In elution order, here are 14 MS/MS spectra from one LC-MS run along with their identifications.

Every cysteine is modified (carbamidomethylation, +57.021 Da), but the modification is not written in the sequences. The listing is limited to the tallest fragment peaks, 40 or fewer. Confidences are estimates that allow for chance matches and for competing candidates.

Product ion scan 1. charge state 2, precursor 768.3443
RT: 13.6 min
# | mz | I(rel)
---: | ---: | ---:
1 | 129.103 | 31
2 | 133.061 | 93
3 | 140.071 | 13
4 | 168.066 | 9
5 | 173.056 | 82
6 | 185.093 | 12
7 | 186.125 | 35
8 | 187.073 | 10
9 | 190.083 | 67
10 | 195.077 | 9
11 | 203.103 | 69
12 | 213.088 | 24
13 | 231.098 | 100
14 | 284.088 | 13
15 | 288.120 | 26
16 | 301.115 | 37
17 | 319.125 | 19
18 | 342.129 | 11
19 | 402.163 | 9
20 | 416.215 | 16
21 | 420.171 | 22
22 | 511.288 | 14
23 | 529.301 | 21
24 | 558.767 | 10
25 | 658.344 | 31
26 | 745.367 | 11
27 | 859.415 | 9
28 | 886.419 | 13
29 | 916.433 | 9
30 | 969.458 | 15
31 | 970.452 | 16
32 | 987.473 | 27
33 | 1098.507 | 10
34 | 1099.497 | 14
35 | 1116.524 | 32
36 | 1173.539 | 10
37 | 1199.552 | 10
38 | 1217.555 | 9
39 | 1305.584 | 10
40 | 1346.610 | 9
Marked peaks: 133.061 y1 | 190.083 y2 | 319.125 y3 | 420.171 y4 | 1305.584 y13 | 231.098 b2 | 288.120 b3 | 416.215 b4 | 529.301 b5 | 658.344 b6 | 745.367 b7 | 859.415 b8 | 916.433 b9 | 987.473 b10 | 1116.524 b11 | 558.767 b11(2+) | 1217.555 b12 | 1346.610 b13 | 173.056 y2-17 | 301.115 y3-18 | 402.163 y4-18 | 213.088 b2-18 | 511.288 b5-18 | 969.458 b10-18 | 970.452 b10-17 | 1098.507 b11-18 | 1099.497 b11-17 | 1199.552 b12-18 | 203.103 a2 | 186.125 int. GK | 187.073 int. EG
ID: TEGKLESNGAETEGN - 0.99
Share of listed intensity explained: 88%
Bond coverage: 13 of 14
Protein: 3,4-dihydroxy-2-butanone 4-phosphate synthase (FUG_LOCUS693, A0A2H3FLK9)
Protein positions: 221-235

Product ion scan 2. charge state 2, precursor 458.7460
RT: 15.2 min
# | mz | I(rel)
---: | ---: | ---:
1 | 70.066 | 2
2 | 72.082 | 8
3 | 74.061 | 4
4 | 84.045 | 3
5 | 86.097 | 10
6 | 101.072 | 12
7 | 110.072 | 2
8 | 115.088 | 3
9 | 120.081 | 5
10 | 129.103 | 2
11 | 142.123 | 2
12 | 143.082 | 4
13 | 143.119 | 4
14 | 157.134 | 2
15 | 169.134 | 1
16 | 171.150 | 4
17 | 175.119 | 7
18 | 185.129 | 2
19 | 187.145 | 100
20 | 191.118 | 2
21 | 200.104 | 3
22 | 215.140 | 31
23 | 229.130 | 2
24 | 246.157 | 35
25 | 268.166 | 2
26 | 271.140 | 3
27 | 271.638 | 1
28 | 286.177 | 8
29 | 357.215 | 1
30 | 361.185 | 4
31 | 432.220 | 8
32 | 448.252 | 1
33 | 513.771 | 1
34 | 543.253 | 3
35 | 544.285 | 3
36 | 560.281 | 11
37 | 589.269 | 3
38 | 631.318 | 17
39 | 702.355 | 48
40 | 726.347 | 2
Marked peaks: 175.119 y1 | 246.157 y2 | 361.185 y3 | 432.220 y4 | 560.281 y5 | 631.318 y6 | 702.355 y7 | 215.140 b2 | 286.177 b3 | 357.215 b4 | 229.130 y2-17 | 543.253 y5-17 | 271.638 y5-18(2+) | 268.166 b3-18 | 74.061 a1 | 187.145 a2 | 115.088 int. AA-28 | 143.082 int. AA | 157.134 int. LA-28 | 185.129 int. LA | 200.104 int. AQ | 271.140 int. AAQ | 84.045 Q-17 immonium | 86.097 L/I immonium | 101.072 Q immonium
ID: TLAAQADAR - 0.99
Share of listed intensity explained: 88%
Bond coverage: 7 of 8
Protein: Uncharacterized protein (FUG_LOCUS244950, A0A679NBN8)
Protein positions: 103-111

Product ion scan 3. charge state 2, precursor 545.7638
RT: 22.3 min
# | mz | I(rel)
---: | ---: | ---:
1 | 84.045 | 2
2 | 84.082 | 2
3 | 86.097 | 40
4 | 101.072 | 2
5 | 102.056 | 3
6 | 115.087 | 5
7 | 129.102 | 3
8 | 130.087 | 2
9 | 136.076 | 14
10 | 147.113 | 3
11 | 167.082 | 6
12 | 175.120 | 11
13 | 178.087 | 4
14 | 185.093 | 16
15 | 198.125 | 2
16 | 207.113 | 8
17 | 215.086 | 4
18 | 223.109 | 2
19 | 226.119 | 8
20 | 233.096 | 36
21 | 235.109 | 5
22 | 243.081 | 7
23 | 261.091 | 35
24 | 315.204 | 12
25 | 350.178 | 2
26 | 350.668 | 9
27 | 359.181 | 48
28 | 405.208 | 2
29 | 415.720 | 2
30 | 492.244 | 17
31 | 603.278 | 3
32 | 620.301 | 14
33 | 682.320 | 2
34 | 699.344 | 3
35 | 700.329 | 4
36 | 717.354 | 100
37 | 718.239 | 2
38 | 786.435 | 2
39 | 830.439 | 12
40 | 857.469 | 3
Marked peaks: 175.120 y1 | 405.208 y3 | 492.244 y4 | 620.301 y5 | 717.354 y6 | 359.181 y6(2+) | 830.439 y7 | 415.720 y7(2+) | 261.091 b2 | 603.278 y5-17 | 699.344 y6-18 | 700.329 y6-17 | 350.178 y6-18(2+) | 350.668 y6-17(2+) | 243.081 b2-18 | 102.056 a1 | 233.096 a2 | 198.125 int. PQ-28 | 226.119 int. PQ | 84.045 E-18 immonium | 86.097 L/I immonium | 101.072 Q immonium
ID: EMLPQSTER - 0.99
Share of listed intensity explained: 80%
Bond coverage: 6 of 8

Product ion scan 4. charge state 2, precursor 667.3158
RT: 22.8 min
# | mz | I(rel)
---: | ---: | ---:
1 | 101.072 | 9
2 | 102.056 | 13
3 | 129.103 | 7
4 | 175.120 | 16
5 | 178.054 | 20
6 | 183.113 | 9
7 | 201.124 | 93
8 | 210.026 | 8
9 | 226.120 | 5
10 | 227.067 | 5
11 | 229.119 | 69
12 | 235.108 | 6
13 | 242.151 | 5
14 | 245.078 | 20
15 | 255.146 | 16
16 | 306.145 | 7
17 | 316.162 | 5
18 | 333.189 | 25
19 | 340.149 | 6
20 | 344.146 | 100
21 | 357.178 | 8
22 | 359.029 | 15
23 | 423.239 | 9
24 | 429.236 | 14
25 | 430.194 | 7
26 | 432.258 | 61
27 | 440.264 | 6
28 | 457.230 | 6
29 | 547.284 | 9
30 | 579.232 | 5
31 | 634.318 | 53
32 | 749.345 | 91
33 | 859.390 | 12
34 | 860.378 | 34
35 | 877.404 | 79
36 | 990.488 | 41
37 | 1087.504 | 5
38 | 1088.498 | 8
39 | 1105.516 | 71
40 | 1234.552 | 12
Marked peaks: 175.120 y1 | 333.189 y3 | 432.258 y4 | 547.284 y5 | 634.318 y6 | 749.345 y7 | 877.404 y8 | 990.488 y9 | 1105.516 y10 | 1234.552 y11 | 229.119 b2 | 344.146 b3 | 457.230 b4 | 316.162 y3-17 | 859.390 y8-18 | 860.378 y8-17 | 1087.504 y10-18 | 1088.498 y10-17 | 201.124 a2 | 429.236 a4 | 227.067 int. ED-18 | 242.151 int. LQ | 245.078 int. ED | 357.178 int. DLQ | 101.072 Q immonium | 102.056 E immonium
ID: VEDLQDSDVGTR - 0.99
Share of listed intensity explained: 87%
Bond coverage: 10 of 11
Protein: T-complex protein 1 subunit gamma (FUG_LOCUS355941, A0A2H3G693)
Protein positions: 335-346

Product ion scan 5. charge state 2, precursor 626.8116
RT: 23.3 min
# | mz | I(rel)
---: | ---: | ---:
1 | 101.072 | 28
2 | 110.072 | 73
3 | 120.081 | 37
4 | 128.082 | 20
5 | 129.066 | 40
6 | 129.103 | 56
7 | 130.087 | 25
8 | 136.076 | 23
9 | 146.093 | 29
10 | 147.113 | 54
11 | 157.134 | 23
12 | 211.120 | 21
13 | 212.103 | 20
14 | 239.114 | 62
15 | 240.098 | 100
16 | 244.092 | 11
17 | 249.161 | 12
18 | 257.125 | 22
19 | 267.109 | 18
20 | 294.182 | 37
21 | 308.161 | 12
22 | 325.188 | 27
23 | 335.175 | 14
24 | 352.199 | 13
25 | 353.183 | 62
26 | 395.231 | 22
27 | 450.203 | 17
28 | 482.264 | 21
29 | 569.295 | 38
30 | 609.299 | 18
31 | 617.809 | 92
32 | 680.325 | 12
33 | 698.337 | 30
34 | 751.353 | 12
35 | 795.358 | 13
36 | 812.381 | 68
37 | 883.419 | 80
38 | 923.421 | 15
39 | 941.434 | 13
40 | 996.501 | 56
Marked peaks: 147.113 y1 | 294.182 y2 | 395.231 y3 | 482.264 y4 | 569.295 y5 | 698.337 y6 | 812.381 y7 | 883.419 y8 | 996.501 y9 | 257.125 b2 | 129.103 y1-18 | 130.087 y1-17 | 680.325 y6-18 | 795.358 y7-17 | 239.114 b2-18 | 240.098 b2-17 | 352.199 b3-18 | 353.183 b3-17 | 941.434 b9-18 | 101.072 a1 | 617.809 parent-18(2+) | 244.092 int. NE | 120.081 F immonium
ID: QQLANESSTFK - 0.99
Share of listed intensity explained: 71%
Bond coverage: 9 of 10
Protein: UBC core domain-containing protein (FUG_LOCUS343216, A0A2H3HU69)
Protein positions: 140-150

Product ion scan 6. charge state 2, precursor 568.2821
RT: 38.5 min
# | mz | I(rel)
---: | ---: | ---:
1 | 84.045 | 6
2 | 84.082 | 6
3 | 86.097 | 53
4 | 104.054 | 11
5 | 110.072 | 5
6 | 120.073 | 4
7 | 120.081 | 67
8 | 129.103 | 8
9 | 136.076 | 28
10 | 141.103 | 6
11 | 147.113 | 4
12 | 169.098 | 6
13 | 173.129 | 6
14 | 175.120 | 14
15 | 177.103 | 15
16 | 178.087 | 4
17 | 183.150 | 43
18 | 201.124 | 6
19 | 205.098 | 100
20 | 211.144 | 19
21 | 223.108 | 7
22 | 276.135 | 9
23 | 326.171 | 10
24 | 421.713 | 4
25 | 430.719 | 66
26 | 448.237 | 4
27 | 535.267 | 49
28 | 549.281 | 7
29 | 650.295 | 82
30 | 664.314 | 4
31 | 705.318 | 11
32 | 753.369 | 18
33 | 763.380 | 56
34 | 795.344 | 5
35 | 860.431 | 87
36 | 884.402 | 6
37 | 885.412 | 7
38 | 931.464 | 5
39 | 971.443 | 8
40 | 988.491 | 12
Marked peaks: 175.120 y1 | 448.237 y3 | 535.267 y4 | 650.295 y5 | 763.380 y6 | 860.431 y7 | 430.719 y7(2+) | 931.464 y8 | 988.491 y9 | 205.098 b2 | 276.135 b3 | 421.713 y7-18(2+) | 177.103 a2 | 141.103 int. AP-28 | 169.098 int. AP | 183.150 int. PL-28 | 211.144 int. PL | 326.171 int. PLD | 86.097 L/I immonium | 120.081 F immonium
ID: FGAPLDSCLR - 0.99
Share of listed intensity explained: 82%
Bond coverage: 8 of 9
Protein: Methyltransferase domain-containing protein (FUG_LOCUS220840, A0A2H3GWH4)
Protein positions: 198-207

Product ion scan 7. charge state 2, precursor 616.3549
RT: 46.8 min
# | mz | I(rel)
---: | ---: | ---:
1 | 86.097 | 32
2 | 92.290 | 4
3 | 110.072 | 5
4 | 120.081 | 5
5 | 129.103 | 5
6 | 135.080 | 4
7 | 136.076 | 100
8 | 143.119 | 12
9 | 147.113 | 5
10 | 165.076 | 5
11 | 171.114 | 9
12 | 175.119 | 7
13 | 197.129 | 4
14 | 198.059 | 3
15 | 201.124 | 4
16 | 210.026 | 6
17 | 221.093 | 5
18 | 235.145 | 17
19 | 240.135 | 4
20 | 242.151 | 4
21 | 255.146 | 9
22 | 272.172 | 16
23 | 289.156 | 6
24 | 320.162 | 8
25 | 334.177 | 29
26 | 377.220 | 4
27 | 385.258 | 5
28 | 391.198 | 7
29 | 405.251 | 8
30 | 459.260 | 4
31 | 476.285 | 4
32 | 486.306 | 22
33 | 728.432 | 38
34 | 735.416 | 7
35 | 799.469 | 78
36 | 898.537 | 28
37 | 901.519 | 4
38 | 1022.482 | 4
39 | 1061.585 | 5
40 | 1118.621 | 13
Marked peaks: 175.119 y1 | 272.172 y2 | 385.258 y3 | 486.306 y4 | 728.432 y6 | 799.469 y7 | 898.537 y8 | 1118.621 y10 | 171.114 b2 | 334.177 b3 | 255.146 y2-17 | 143.119 a2 | 221.093 int. GY | 320.162 int. GYV | 391.198 int. GYVA | 86.097 L/I immonium | 136.076 Y immonium
ID: LGYVALETIPR - 0.99
Share of listed intensity explained: 78%
Bond coverage: 9 of 10
Protein: Hcy-binding domain-containing protein (FUG_LOCUS306198, A0A2H3GWH8)
Protein positions: 160-170

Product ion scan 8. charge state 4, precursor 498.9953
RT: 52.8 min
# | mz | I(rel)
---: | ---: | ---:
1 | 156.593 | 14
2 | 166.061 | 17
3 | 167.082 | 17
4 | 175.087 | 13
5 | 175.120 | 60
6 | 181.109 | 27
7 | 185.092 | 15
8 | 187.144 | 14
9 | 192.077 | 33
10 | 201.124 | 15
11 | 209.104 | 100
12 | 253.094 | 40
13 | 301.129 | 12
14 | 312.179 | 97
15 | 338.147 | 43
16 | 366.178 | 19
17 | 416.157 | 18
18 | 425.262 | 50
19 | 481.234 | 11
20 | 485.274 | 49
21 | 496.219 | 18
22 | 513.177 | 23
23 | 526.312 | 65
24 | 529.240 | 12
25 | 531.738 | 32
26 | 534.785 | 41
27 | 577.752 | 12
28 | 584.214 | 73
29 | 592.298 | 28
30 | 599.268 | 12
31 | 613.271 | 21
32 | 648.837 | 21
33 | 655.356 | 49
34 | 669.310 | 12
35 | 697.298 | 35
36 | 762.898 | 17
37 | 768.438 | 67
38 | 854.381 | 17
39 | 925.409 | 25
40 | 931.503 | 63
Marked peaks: 175.120 y1 | 312.179 y2 | 156.593 y2(2+) | 425.262 y3 | 526.312 y4 | 655.356 y5 | 768.438 y6 | 931.503 y7 | 534.785 y8(2+) | 592.298 y9(2+) | 648.837 y10(2+) | 762.898 y12(2+) | 481.234 y15(4+) | 209.104 b2 | 338.147 b3 | 584.214 b5 | 697.298 b6 | 925.409 b8 | 531.738 b9(2+) | 613.271 b10(2+) | 181.109 a2 | 253.094 int. DH | 301.129 int. HY | 366.178 int. LDH | 416.157 int. DHY | 513.177 int. HEMD | 529.240 int. LDHY
ID: AHEMDILDHYLETLHR - 0.99
Share of listed intensity explained: 81%
Bond coverage: 15 of 15
Protein: Uncharacterized protein (FUG_LOCUS145185, A0A4U9FBP5)
Protein positions: 288-303

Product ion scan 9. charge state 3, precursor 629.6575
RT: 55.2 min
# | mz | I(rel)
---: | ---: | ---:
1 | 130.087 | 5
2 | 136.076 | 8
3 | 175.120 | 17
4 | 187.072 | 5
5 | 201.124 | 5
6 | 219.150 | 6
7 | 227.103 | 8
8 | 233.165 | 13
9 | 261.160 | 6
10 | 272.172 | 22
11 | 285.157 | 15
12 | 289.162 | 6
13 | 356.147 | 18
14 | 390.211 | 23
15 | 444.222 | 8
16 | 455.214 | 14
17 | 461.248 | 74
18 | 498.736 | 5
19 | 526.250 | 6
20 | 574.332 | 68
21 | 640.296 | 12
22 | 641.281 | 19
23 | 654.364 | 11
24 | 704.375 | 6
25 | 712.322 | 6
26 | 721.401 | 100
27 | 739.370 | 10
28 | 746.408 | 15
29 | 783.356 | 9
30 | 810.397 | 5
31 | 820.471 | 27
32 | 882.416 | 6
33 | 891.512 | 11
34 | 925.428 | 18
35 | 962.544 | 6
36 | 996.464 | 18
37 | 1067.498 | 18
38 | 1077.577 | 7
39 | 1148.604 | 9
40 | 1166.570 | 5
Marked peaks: 175.120 y1 | 289.162 y2 | 390.211 y3 | 461.248 y4 | 574.332 y5 | 721.401 y6 | 820.471 y7 | 891.512 y8 | 962.544 y9 | 1077.577 y10 | 1148.604 y11 | 285.157 b3 | 640.296 b6 | 739.370 b7 | 810.397 b8 | 925.428 b9 | 996.464 b10 | 1067.498 b11 | 1166.570 b12 | 444.222 y4-17 | 704.375 y6-17 | 187.072 int. AD | 227.103 int. PE | 233.165 int. FL-28 | 261.160 int. FL | 356.147 int. PEE | 455.214 int. PEEV | 526.250 int. PEEVA | 641.281 int. PEEVAD
ID: VGQPEEVADAAVFLATNR - 0.99
Share of listed intensity explained: 85%
Bond coverage: 13 of 17

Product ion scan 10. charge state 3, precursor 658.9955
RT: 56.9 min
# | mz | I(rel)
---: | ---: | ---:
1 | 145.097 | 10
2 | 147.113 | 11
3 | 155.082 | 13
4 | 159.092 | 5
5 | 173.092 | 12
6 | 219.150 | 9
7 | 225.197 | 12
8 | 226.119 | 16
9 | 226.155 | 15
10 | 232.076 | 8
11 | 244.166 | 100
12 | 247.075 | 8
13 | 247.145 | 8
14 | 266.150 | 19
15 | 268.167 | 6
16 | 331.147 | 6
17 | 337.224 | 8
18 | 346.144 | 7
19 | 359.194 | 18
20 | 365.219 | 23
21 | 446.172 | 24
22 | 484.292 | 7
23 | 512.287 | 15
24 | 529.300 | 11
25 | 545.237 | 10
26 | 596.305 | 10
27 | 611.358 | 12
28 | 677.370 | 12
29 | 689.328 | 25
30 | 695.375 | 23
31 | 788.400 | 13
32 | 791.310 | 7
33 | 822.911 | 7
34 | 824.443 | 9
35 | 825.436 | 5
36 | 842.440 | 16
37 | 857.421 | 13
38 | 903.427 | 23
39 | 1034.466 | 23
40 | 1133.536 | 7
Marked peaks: 147.113 y1 | 244.166 y2 | 359.194 y3 | 529.300 y5 | 689.328 y6 | 788.400 y7 | 903.427 y8 | 1034.466 y9 | 1133.536 y10 | 822.911 y15(2+) | 173.092 b2 | 596.305 b7 | 695.375 b8 | 842.440 b9 | 226.155 y2-18 | 857.421 y16-18(2+) | 155.082 b2-18 | 226.119 b3-18 | 677.370 b8-18 | 145.097 a2 | 219.150 int. VF-28 | 232.076 int. CA | 247.075 int. MD | 247.145 int. VF | 266.150 int. PPA | 268.167 int. PAV | 346.144 int. VMD | 365.219 int. PPAV | 446.172 int. DVCA | 512.287 int. PPAVF | 611.358 int. PPAVFV
ID: ATASPPAVFVMDVCAVDPK - 0.99
Share of listed intensity explained: 88%
Bond coverage: 13 of 18
Protein: N-acetyltransferase domain-containing protein (FUG_LOCUS806, A0A2H3FPF0)
Protein positions: 147-165

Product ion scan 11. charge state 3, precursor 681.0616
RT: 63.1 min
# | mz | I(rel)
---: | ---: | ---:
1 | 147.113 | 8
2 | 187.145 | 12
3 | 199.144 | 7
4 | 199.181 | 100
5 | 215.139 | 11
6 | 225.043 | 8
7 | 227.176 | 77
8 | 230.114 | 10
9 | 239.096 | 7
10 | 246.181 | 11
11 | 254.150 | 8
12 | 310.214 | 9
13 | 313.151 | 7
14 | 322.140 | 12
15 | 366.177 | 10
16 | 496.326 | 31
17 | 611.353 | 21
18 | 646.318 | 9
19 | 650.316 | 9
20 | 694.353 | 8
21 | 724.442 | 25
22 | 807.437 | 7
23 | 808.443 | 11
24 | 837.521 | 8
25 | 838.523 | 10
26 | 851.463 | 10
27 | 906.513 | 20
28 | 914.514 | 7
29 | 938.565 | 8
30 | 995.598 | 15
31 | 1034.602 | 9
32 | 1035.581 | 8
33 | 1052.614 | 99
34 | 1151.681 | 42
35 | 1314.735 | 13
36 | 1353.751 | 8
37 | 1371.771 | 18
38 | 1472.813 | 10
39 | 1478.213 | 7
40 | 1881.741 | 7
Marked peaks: 147.113 y1 | 246.181 y2 | 496.326 y4 | 611.353 y5 | 724.442 y6 | 837.521 y7 | 938.565 y8 | 995.598 y9 | 1052.614 y10 | 1151.681 y11 | 1314.735 y12 | 1371.771 y13 | 1472.813 y14 | 851.463 y17(2+) | 227.176 b2 | 1034.602 y10-18 | 1035.581 y10-17 | 1353.751 y13-18 | 199.181 a2 | 187.145 int. LT-28 | 215.139 int. LT | 230.114 int. TGA | 322.140 int. TGY | 366.177 int. LDH
ID: ILLTGATGYVGGTILDHLVK - 0.99
Share of listed intensity explained: 80%
Bond coverage: 15 of 19

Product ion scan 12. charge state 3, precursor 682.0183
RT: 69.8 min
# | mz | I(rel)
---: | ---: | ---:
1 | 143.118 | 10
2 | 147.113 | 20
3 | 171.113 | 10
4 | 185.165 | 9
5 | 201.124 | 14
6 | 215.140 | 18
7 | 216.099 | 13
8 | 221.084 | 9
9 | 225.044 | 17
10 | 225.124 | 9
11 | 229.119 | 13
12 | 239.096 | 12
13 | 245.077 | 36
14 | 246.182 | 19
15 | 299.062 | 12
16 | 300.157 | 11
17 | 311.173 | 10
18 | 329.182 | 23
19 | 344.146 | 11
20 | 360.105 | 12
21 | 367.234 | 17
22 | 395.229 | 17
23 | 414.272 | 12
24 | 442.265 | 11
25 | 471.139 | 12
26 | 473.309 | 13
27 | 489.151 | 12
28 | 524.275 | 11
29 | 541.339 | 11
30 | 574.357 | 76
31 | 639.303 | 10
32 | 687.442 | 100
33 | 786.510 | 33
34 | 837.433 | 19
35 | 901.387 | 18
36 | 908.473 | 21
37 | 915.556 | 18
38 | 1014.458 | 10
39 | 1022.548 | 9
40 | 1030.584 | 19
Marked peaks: 147.113 y1 | 246.182 y2 | 473.309 y4 | 574.357 y5 | 687.442 y6 | 786.510 y7 | 915.556 y8 | 1030.584 y9 | 300.157 b3 | 901.387 b8 | 1014.458 b9 | 225.124 b2-18 | 395.229 b4-18 | 524.275 b5-18 | 639.303 b6-18 | 215.140 a2 | 143.118 int. LG-28 | 171.113 int. LG | 201.124 int. DL-28 | 216.099 int. TN | 229.119 int. DL | 245.077 int. ED | 311.173 int. ITN-18 | 329.182 int. ITN | 344.146 int. DLD | 360.105 int. DED | 442.265 int. ITNI | 489.151 int. EDED
ID: ELGLEDEDLDEVITNIVK - 0.99
Share of listed intensity explained: 78%
Bond coverage: 10 of 17

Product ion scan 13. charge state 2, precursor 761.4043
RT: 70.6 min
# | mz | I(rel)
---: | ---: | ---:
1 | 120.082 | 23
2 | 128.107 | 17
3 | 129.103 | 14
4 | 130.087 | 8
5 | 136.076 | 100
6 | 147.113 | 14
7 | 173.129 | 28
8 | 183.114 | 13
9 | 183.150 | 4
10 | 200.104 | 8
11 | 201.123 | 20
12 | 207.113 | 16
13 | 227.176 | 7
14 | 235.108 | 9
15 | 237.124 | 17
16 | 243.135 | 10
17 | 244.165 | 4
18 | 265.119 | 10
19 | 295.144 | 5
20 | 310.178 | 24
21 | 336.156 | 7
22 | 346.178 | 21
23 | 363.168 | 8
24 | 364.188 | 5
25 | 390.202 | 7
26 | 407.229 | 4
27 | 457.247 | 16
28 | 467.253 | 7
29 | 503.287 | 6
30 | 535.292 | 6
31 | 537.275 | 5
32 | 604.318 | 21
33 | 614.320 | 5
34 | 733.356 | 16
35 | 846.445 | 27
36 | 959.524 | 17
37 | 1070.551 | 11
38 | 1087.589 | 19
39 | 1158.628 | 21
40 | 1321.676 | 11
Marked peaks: 147.113 y1 | 310.178 y2 | 457.247 y3 | 604.318 y4 | 733.356 y5 | 846.445 y6 | 959.524 y7 | 1087.589 y8 | 1158.628 y9 | 1321.676 y10 | 201.123 b2 | 364.188 b3 | 129.103 y1-18 | 130.087 y1-17 | 1070.551 y8-17 | 535.292 y8-18(2+) | 183.114 b2-18 | 346.178 b3-18 | 173.129 a2 | 200.104 int. AQ | 207.113 int. YA-28 | 227.176 int. LL | 235.108 int. YA | 237.124 int. TY-28 | 243.135 int. LE | 265.119 int. TY | 295.144 int. FF | 336.156 int. TYA | 363.168 int. YAQ | 390.202 int. LEF | 503.287 int. LLEF | 537.275 int. LEFF | 120.082 F immonium | 136.076 Y immonium
ID: VTYAQLLEFFYK - 0.99
Share of listed intensity explained: 93%
Bond coverage: 10 of 11
Protein: peptide-methionine (S)-S-oxide reductase (FUG_LOCUS258104, A0A2H3HHX8)
Protein positions: 104-115

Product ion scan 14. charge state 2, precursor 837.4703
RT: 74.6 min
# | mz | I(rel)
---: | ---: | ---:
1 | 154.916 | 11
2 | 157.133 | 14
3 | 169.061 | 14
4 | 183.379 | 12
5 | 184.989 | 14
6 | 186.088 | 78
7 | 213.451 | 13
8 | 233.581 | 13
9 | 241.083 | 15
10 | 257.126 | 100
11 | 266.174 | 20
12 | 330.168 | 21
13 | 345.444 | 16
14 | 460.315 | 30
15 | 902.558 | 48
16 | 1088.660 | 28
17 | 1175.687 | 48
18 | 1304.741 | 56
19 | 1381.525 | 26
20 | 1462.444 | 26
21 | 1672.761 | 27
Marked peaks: 460.315 y4 | 902.558 y8 | 1088.660 y10 | 1175.687 y11 | 1304.741 y12 | 186.088 b2 | 257.126 b3 | 169.061 b2-17 | 330.168 int. LES
ID: GQALESSVESLISLLK - 0.90
Share of listed intensity explained: 67%
Bond coverage: 7 of 15
Protein: Translation initiation factor eIF2B subunit beta (FUG_LOCUS34984, A0A2H3FF45)
Protein positions: 21-36

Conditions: Species of origin: Fusarium graminearum. Sample details: extract: stress granule-enriched fraction. Cleaved with trypsin. MS used: Q Exactive.